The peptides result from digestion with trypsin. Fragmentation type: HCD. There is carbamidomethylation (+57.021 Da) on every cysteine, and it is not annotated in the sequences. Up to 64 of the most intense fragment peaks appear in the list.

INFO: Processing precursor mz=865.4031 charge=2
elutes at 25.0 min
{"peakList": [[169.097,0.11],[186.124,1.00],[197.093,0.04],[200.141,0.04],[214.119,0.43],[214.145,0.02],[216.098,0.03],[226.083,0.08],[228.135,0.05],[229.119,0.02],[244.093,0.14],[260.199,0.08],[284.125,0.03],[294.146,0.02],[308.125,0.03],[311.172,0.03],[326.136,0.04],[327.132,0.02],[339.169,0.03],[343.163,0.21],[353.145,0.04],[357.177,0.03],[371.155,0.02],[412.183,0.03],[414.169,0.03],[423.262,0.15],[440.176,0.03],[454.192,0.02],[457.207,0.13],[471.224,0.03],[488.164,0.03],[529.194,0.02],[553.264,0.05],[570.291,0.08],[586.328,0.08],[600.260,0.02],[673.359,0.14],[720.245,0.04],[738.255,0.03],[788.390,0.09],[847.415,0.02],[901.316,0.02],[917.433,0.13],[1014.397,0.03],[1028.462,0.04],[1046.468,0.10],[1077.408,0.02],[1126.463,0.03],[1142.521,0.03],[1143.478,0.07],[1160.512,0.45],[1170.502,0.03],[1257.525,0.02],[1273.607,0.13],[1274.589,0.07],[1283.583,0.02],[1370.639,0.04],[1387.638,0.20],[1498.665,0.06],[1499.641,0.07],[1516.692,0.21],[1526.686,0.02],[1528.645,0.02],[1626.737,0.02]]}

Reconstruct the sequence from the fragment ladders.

Given a precursor m/z of 865.4031 and a charge of 2+, the neutral mass equals 1728.792 Da.

Start at 19.018 (water plus a proton) and follow the y series from the C-terminus:
y2 260.199: +241.181 = a gap that fits K + L/I (order open)
y3 423.262: +163.063 = Y
y4 586.328: +163.066 = Y
y5 673.359: +87.031 = S
y6 788.390: +115.031 = D
y7 917.433: +129.043 = E
y8 1046.468: +129.035 = E
y9 1160.512: +114.044 = N
y10 1273.607: +113.095 = L/I
y11 1387.638: +114.031 = N
y12 1516.692: +129.054 = E
Mass difference, last y ion to MH+: 213.11 = a gap that fits G + R, or N + V (order open)

Series: b; read from: N-terminus; start: a proton (1.007):
b2 214.119: +213.112 = a gap that fits G + R, or N + V (order open)
b3 343.163: +129.044 = E
b4 457.207: +114.044 = N
b5 570.291: +113.084 = L/I

Partial sequence: {213.112}ENLNEEDSYY{241.181}. Mass does not tell L from I, so L stands for either.

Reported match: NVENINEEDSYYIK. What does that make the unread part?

NV accounts for the 213.112 gap (calc. 213.111).
IK accounts for the 241.181 gap (calc. 241.179).
Total: 1728.784 Da calculated, 1728.792 Da from the precursor.

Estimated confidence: near certain
Identified fragments: a2 186.124, b2-NH3 197.093, int NI-CO 200.141, b2 214.119, int EN-CO 216.098, int EN-H2O 226.083, int NI 228.135, int VE 229.119, int EN 244.093, y2 260.199, b3-NH3 326.136, int ENI-H2O 339.169, b3 343.163, int ENI 357.177, int SYY 414.169, y3 423.262, b4-NH3 440.176, b4 457.207, int ENIN 471.224, int NEED 488.164, int DSYY 529.194, b5-NH3 553.264, b5 570.291, y4 586.328, y5 673.359, y6 788.390, y7 917.433, y8-H2O 1028.462, y8 1046.468, b10-H2O 1126.463, y9-H2O 1142.521, y9-NH3 1143.478, y9 1160.512, y10 1273.607, y11 1387.638, y12-H2O 1498.665, y12-NH3 1499.641, y12 1516.692